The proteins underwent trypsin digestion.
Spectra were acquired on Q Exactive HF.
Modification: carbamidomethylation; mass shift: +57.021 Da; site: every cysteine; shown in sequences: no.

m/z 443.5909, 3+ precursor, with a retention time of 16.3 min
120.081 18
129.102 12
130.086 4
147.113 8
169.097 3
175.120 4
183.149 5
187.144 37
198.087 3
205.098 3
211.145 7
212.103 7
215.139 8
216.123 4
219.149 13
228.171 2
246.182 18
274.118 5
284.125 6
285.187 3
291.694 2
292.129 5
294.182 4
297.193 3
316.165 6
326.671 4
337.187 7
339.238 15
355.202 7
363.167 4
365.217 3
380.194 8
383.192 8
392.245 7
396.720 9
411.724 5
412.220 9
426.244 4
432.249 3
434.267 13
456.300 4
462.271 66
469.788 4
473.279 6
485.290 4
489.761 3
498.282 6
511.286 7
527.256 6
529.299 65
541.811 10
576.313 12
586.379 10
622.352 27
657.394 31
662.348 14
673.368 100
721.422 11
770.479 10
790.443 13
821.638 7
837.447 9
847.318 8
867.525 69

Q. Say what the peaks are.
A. 147.113 = y1+ +K | 246.182 = y2+ +V | 432.249 = y4+ +AD | 529.299 = y5+ +P | 657.394 = y6+ +K | 770.479 = y7+ +L | 867.525 = y8+ +P | 434.267 = y8++ | 469.788 = y9++ +A | 541.811 = y11++ +GS | 129.102 = y1-H2O+ | 130.086 = y1-NH3+ | 228.171 = y2-H2O+ | 511.286 = y5-H2O+ | 219.149 = a2+ | 274.118 = internal FGS-H2O | 284.125 = internal PAD | 292.129 = internal FGS | 297.193 = internal KPA | 339.238 = internal PLK | 363.167 = internal FGSA | 383.192 = internal PADV | 412.220 = internal KPAD | 120.081 = imm(F)

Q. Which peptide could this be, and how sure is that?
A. VFGSAPLKPADVK (confidence 0.99)

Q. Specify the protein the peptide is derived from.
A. Uncharacterized protein (PPAR00522_LOCUS2474, A0A7S0YAP9, Polytomella parva), residues 96 to 108.